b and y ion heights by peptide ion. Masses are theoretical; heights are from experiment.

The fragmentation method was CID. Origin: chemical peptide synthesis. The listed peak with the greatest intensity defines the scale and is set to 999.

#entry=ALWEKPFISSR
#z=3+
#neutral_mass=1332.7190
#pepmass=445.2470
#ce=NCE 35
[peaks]
| 185.128 | 80 | b2
| 349.183 | 20 | y3
| 371.208 | 20 | b3
| 417.745 | 10 | y7^2
| 482.267 | 70 | y8^2
| 575.306 | 999 | y9^2
//

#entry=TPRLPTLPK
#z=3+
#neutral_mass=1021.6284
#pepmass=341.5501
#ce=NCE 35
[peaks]
| 147.113 | 60 | y1
| 179.128 | 10 | y3^2
| 199.108 | 40 | b2
| 234.650 | 80 | b4^2
| 244.166 | 190 | y2
| 278.179 | 270 | y5^2
| 283.176 | 80 | b5^2
| 333.700 | 110 | b6^2
| 334.721 | 60 | y6^2
| 355.209 | 20 | b3
| 357.250 | 130 | y3
| 390.242 | 50 | b7^2
| 412.771 | 180 | y7^2
| 438.769 | 70 | b8^2
| 458.297 | 150 | y4
| 461.298 | 999 | y8^2
| 468.293 | 200 | b4
| 555.350 | 80 | y5
| 666.393 | 30 | b6
| 779.477 | 10 | b7
//

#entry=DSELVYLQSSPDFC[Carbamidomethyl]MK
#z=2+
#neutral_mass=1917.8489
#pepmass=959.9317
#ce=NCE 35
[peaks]
| 332.109 | 30 | b3
| 438.184 | 90 | y3
| 445.193 | 90 | b4
| 544.261 | 170 | b5
| 585.252 | 70 | y4
| 700.279 | 70 | y5
| 707.325 | 200 | b6
| 737.839 | 10 | y12^2
| 794.381 | 30 | y13^2
| 797.332 | 999 | y6
| 820.409 | 380 | b7
| 858.902 | 20 | y14^2
| 884.364 | 609 | y7
| 902.418 | 20 | y15^2
| 948.467 | 220 | b8
| 971.396 | 500 | y8
| 1035.499 | 380 | b9
| 1099.455 | 410 | y9
| 1122.531 | 240 | b10
| 1212.539 | 320 | y10
| 1334.611 | 30 | b12
| 1375.602 | 599 | y11
| 1474.671 | 90 | y12
| 1481.679 | 130 | b13
| 1587.755 | 10 | y13
| 1641.710 | 60 | b14
| 1772.751 | 80 | b15
//